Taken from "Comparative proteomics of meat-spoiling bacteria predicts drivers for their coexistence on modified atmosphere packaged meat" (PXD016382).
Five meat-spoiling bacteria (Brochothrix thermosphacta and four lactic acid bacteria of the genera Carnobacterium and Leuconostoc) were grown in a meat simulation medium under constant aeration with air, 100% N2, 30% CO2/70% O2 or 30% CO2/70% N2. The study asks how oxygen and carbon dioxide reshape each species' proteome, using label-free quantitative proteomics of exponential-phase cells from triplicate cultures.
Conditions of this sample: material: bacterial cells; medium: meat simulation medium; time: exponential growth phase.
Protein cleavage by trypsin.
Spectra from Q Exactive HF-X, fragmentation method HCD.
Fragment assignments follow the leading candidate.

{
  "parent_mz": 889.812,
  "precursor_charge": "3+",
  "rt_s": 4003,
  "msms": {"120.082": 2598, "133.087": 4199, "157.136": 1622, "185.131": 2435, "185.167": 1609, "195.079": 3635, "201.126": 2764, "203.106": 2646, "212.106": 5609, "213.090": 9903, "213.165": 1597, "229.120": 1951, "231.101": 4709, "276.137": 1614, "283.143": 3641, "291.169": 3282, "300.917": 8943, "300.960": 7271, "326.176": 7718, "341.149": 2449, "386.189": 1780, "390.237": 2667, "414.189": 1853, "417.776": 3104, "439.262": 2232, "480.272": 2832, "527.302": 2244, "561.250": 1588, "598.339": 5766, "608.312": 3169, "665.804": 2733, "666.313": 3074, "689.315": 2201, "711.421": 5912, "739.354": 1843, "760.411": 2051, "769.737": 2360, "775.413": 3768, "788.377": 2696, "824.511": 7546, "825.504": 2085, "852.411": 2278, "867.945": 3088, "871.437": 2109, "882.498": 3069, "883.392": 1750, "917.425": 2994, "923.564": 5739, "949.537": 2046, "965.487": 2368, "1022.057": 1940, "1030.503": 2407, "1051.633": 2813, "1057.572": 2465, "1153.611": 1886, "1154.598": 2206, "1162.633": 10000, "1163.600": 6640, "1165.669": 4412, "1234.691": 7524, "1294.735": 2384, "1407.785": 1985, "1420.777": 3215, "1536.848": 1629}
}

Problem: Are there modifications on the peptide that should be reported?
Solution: Nope.

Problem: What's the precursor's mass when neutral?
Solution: (m/z − 1.00728) × 3 = 2666.414 Da.

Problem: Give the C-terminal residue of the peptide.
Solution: Lysine, K.

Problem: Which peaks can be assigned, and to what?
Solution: 291.169 = y3+ | 390.237 = y4+ | 527.302 = y5+ | 598.339 = y6+ | 711.421 = y7+ | 824.511 = y8+ | 923.564 = y9+ | 1051.633 = y11+ | 1165.669 = y12+ | 1294.735 = y13+ | 1407.785 = y14+ | 1536.848 = y15+ | 882.498 = y17++ | 1162.633 = y22++ | 775.413 = y22+++ | 231.101 = b2+ | 760.411 = y15-NH3++ | 1153.611 = y22-H2O++ | 213.090 = b2-H2O+ | 326.176 = b3-H2O+ | 608.312 = b6-H2O+ | 739.354 = b7-H2O+ | 203.106 = a2+ | 283.143 = int(PNA) | 561.250 = int(PNAMF) | 689.315 = int(PNAMFQ) | 120.082 = immonium F

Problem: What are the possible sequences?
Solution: ETLPNAMFQVELENGAVILAHVSGK (0.99)